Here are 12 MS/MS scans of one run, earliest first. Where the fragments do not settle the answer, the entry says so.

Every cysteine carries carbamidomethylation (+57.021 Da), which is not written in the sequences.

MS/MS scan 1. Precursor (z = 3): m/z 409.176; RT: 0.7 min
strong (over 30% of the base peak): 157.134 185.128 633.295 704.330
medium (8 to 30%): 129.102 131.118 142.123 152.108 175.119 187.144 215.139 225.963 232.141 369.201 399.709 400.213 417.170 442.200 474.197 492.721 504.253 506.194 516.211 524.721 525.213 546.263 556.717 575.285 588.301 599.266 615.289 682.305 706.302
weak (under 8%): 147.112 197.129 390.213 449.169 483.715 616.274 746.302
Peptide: no confident match

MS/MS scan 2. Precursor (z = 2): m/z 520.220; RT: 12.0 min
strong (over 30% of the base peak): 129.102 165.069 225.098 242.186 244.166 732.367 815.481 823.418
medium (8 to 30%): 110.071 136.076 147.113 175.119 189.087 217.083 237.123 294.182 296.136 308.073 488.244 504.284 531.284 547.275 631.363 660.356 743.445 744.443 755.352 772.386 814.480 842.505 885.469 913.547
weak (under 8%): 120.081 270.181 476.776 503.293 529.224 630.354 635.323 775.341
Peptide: M[Oxidation]CPFPSER (moderate)
Peak identities: immonium F = 120.081, y1 = 175.119, b2 = 308.073, y4 = 488.244, y6 = 732.367

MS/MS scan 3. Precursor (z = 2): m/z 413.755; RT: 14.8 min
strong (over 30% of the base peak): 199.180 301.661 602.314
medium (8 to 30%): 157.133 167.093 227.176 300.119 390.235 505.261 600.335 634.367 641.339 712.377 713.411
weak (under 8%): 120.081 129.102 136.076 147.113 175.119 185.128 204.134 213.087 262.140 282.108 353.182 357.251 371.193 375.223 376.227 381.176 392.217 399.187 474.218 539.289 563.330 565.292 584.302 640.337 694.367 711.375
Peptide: unassigned

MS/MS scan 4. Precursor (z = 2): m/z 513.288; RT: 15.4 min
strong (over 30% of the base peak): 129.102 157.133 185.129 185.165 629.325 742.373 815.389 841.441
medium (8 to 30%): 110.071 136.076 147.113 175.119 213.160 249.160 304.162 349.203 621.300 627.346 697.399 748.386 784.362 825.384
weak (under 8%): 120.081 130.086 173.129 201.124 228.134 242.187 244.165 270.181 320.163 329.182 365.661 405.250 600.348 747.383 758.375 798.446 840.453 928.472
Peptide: GAVTPGLTPGR (strong)
Peak identities: y1 = 175.119, b3 = 228.134, b4 = 329.182, y7 2+ = 349.203, y6 = 600.348, y8 = 798.446

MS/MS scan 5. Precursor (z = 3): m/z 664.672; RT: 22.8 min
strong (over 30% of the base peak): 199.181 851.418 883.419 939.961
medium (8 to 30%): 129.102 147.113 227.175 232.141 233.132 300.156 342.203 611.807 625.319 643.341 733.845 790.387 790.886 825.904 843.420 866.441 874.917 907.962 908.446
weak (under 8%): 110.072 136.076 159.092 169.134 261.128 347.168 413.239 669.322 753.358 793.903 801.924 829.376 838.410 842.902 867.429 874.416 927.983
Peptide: no confident match

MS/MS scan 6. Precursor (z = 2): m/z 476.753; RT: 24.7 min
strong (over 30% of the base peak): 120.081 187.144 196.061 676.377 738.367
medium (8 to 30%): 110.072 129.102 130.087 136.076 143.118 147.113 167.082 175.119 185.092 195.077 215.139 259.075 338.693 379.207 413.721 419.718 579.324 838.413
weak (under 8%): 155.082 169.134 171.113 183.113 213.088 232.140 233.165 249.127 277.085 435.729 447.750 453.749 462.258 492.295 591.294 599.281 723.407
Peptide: TLFEDTVK (strong)
Peak identities: immonium F = 120.081, y1-H2O = 129.102, y1-NH3 = 130.087, y1 = 147.113, a2 = 187.144, b2 = 215.139, y4 = 462.258, y5 = 591.294, y6 = 738.367
Probable second peptide in the scan: EM[Oxidation]PSLFGR/2 at m/z 476.73, with y1 = 175.119, y2 = 232.140, b2 = 277.085, y3 = 379.207, y4 = 492.295, y5 = 579.324, y6 = 676.377

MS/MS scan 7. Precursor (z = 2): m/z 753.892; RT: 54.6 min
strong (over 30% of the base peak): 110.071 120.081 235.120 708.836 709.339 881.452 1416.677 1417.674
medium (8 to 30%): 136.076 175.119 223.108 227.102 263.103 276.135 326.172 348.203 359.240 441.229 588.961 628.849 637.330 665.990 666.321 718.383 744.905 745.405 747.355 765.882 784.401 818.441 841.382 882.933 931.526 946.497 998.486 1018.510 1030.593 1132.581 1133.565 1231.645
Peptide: FQVWDLGGQTSIR (moderate)
Peak identities: immonium F = 120.081, y1 = 175.119, b2 = 276.135, y7 = 718.383, y9 = 946.497, y10 = 1132.581, y11 = 1231.645
Probable second peptide in the scan: FDSGSPHLPWDHPFYDIAR/3 at m/z 753.02, with b2 = 263.103, y3 = 359.240, y5 = 637.330, y6 = 784.401, b8 = 841.382, y7 = 881.452, y8 = 1018.510, y11 = 1416.677

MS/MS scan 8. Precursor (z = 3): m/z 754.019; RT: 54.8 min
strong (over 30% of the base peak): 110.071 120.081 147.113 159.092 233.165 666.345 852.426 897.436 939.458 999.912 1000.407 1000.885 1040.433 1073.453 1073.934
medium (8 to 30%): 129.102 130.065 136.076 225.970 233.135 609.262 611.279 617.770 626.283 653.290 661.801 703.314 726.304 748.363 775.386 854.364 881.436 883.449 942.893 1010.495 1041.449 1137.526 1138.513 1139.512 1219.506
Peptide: none found

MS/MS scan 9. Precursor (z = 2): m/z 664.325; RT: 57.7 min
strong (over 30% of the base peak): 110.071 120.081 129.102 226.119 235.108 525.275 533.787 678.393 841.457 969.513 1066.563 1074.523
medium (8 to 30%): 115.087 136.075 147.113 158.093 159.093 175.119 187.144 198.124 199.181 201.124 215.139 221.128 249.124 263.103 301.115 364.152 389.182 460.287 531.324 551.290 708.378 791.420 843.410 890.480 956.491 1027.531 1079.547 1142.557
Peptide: ANDALDDVIEPR (moderate)
Peak identities: a2 = 158.093, y1 = 175.119, b3 = 301.115, y7 = 843.410, y8 = 956.491, y9 = 1027.531, y10 = 1142.557

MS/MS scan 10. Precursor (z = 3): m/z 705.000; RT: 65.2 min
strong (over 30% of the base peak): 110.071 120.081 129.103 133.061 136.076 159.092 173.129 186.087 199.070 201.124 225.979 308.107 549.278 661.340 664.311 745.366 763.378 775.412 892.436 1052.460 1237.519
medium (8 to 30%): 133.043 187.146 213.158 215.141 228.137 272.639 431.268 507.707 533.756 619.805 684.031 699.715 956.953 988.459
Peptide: FCLAGLTIGQCEVDIM[Oxidation]NR (strong)
Peak identities: immonium F = 120.081, immonium C(cam) = 133.043, b2 = 308.107, y4 = 549.278, y5 = 664.311, b7-H2O = 745.366, b7 = 763.378, y7 = 892.436, y8-CH4SO = 988.459, y8 = 1052.460, y10 = 1237.519

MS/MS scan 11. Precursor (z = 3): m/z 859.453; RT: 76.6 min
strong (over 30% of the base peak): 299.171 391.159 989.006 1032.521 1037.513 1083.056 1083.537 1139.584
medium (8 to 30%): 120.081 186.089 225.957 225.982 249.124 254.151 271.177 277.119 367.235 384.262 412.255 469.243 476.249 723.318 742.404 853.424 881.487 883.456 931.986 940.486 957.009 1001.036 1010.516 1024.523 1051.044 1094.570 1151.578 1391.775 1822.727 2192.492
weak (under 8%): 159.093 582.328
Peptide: GGALLTSPNGPGYHIM[Oxidation]LPFITTFR (strong)
Peak identities: immonium F = 120.081, b3 = 186.089, int(TF) = 249.124, a4 = 271.177, b4 = 299.171, a5 = 384.262, b5 = 412.255, b7-H2O = 582.328, y7 = 881.487, y15 2+ = 883.456, y16 2+ = 940.486, y17-CH4SO 2+ = 957.009, y17 2+ = 989.006, y18 2+ = 1032.521, y19-CH4SO 2+ = 1051.044, y19 2+ = 1083.056, y20 2+ = 1139.584

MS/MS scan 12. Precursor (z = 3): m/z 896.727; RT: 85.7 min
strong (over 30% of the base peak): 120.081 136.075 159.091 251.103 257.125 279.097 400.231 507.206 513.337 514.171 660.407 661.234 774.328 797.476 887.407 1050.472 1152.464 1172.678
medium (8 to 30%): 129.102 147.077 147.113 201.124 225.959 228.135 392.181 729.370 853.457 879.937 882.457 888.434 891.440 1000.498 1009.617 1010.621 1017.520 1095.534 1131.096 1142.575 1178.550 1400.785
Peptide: unassigned

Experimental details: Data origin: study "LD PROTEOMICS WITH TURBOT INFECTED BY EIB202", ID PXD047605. This one is from Scophthalmus maximus. Experimental condition: material: liver lipid droplets; time: 48 hours post-injection; treatment: PBS injection (control). Digestion of the proteins employed trypsin. Instrument: Q Exactive HF; fragmentation: HCD.